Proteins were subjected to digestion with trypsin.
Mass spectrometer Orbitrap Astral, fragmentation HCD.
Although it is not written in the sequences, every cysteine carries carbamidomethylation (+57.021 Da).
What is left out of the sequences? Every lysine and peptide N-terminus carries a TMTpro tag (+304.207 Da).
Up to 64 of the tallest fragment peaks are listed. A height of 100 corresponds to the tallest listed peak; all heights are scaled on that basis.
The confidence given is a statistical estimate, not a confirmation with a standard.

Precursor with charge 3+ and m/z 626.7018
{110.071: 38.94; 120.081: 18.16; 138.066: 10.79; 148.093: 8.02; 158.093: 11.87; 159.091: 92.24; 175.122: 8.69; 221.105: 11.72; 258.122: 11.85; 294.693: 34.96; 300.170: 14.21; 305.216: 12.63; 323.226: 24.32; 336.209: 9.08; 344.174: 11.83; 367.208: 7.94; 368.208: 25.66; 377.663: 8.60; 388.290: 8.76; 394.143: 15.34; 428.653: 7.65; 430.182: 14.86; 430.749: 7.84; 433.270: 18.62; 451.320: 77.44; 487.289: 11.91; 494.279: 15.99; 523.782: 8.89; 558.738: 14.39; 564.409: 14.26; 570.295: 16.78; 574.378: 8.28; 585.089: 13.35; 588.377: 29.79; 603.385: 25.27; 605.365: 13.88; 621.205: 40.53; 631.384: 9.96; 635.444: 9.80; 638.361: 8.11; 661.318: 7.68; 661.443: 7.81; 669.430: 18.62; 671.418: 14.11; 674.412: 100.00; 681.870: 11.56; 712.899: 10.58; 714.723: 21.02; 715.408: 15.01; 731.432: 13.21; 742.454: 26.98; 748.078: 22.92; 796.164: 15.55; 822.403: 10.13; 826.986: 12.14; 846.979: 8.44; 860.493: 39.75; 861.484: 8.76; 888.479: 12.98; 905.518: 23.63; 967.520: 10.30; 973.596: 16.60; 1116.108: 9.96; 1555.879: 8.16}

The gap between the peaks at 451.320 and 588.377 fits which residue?
The spacing comes out at 137.057. That corresponds to histidine (H), residue mass 137.059.

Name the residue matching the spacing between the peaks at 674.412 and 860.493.
Subtraction gives 186.081, which matches the residue mass of tryptophan (W) (186.079).

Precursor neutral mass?
M = (m/z − 1.00728) × 3 = 1877.084 Da.

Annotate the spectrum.
451.320: y1
588.377: y2
294.693: y2^2
368.208: y3^2
905.518: y5
638.361: y8^2
433.270: b1
603.385: b3
674.412: b4
860.493: b5
671.418: y3-64
336.209: y3-64^2
742.454: y4-64
487.289: b2-17
605.365: prec-64^3
258.122: internal AW
300.170: internal WL
110.071: Imm-H
159.091: Imm-W
305.216: tag ion

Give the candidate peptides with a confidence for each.
QAVAWLVAM(+15.99)HK
Estimated confidence: secure
Lower-ranked matches: none found

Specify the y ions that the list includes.
y1, y2, y3, y5 and y8.

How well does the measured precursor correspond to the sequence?
The m/z calculates to 626.7020, so the error is -0.4 ppm.